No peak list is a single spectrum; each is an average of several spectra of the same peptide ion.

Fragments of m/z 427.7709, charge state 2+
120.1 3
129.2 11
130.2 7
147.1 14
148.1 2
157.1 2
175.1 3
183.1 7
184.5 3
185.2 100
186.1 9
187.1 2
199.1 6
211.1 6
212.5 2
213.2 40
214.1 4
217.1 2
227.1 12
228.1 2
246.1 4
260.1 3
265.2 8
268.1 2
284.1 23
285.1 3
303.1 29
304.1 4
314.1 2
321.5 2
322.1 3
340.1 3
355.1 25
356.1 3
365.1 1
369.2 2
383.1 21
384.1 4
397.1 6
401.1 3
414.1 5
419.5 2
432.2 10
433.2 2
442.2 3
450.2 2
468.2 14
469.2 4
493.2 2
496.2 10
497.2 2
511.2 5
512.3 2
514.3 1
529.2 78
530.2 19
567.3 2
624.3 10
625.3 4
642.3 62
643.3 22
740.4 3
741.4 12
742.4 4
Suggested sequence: LVLPEGVK (99%)
PTMs: none | Chemical formula: C40H71N9O11 | Theoretical neutral mass: 853.5273 Da | Bonds covered: 7 of 7 | Order not shown by the fragments: none
Ion assignments: y1 (147.1), a2 (185.2), b2 (213.2), y2 (246.1), y5 2+ (265.2), y3 (303.1), y4-H2O (414.1), y4 (432.2), y4 isotope (433.2), y5-H2O (511.2), y5 (529.2), y5 isotope (530.2), y6-H2O (624.3), y6 (642.3), y6 isotope (643.3), y7 (741.4), y7 isotope (742.4)

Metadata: The sample derives from Zea mays. Frag. method: HCD. Expect fragment mass errors of up to 0.5 m/z.